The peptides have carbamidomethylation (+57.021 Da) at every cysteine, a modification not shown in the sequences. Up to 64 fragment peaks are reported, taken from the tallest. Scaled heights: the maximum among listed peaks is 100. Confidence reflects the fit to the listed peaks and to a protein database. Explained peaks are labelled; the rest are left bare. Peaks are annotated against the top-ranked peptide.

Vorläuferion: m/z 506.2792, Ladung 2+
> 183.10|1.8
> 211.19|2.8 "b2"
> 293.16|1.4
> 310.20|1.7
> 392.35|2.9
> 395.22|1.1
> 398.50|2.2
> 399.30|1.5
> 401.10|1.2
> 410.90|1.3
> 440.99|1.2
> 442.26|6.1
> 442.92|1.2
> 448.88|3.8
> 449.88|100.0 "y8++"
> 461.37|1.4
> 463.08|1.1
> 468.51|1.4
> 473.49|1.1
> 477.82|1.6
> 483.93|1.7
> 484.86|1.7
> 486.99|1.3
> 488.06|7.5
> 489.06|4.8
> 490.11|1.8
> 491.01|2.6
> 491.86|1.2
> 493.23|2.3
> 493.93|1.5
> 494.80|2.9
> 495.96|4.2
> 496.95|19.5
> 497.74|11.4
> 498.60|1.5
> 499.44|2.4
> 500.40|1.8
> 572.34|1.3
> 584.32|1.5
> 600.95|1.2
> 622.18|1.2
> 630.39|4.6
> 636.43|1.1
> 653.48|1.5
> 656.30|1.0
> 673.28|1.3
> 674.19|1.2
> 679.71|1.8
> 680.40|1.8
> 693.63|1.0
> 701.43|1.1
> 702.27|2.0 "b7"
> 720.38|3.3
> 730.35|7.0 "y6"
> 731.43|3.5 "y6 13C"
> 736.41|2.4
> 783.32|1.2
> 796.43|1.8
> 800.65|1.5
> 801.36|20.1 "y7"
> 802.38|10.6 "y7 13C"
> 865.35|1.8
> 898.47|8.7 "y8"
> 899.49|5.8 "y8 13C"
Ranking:
- LPAGTYVYK [99%]
Mods: none; Elemental formula: C49H74N10O13; Backbone bonds with an ion: 4 of 8; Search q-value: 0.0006; Source protein: AMP-activated protein kinase glycogen-binding domain-containing protein (KP509_29G038500, A0A8T2R8K3); Location: 122-130; Taxon: Ceratopteris richardii; Order not shown by the fragments: G4-V7, Y8-K9

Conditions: Organism of origin: Ceratopteris richardii. Conditions of this sample: run type: fraction series; material: frond extract; extract: native extract, size exclusion chromatography. The digesting enzyme was trypsin. The data come from Orbitrap Fusion. Fragment masses are of low resolution, good to about 0.5 m/z.